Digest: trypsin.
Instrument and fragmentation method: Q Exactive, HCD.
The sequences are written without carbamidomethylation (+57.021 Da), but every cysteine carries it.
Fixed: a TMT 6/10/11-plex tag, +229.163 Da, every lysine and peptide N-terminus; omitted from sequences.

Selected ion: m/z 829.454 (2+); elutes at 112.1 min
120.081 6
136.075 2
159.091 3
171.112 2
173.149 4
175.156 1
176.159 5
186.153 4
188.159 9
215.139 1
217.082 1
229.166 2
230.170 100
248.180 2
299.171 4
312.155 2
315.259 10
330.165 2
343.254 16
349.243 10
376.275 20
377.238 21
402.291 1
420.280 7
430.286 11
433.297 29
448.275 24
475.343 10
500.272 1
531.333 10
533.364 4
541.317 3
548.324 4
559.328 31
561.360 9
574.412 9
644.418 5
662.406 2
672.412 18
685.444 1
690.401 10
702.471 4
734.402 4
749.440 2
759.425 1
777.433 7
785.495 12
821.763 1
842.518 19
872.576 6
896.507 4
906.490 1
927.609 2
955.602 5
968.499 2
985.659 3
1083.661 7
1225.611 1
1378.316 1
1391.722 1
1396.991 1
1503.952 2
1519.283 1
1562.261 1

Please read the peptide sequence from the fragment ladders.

From precursor m/z 829.454 and charge 2+, the neutral mass comes to 1656.893 Da.

The y-ion series, read from the C-terminus, with a start of 19.018 (water plus a proton):
y1 376.275: +357.257 = K(+229.16)
y2 433.297: +57.022 = G
y3 548.324: +115.027 = D
y4 734.402: +186.078 = W
y6 968.499: +234.097 = a gap that could be A + Y, or F + S, or H + P
From the end of the y ladder to the whole peptide (MH+): 689.40 = residues left unassigned

b series, read from the N-terminus, starting from a proton (1.007):
b1 377.238: +376.231 = F with the terminal +229.16
b2 448.275: +71.037 = A
b3 561.360: +113.085 = L/I
b4 690.401: +129.041 = E
b5 777.433: +87.032 = S
b ion 1225.611: +448.178 = residues left unassigned
The whole peptide (MH+ - H2O) lies 414.28 above the last b ion, matching a gap that could be G + K(+229.16)

Joining the ladders at b 777.433 and y 734.402: 147.07 = F

This spectrum was matched to FALESFWDGK, which has a computed mass of 1656.892 Da. Telling L from I takes more than these masses.

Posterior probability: 0.99
Fragment assignments:
  230.17 intact tag
  433.30 y2
  448.28 b2
  377.24 b1
  376.28 y1
  690.40 b4
  349.24 a1
  561.36 b3
  420.28 a2
  777.43 b5
  120.08 immonium F
  734.40 y4
  533.36 a3
  548.32 y3
  159.09 immonium W
  749.44 a5
  968.50 y6
  662.41 a4
  330.17 int. LES
  312.16 int. LES-18
  1225.61 b8
  759.43 b5-18
  906.49 b6-18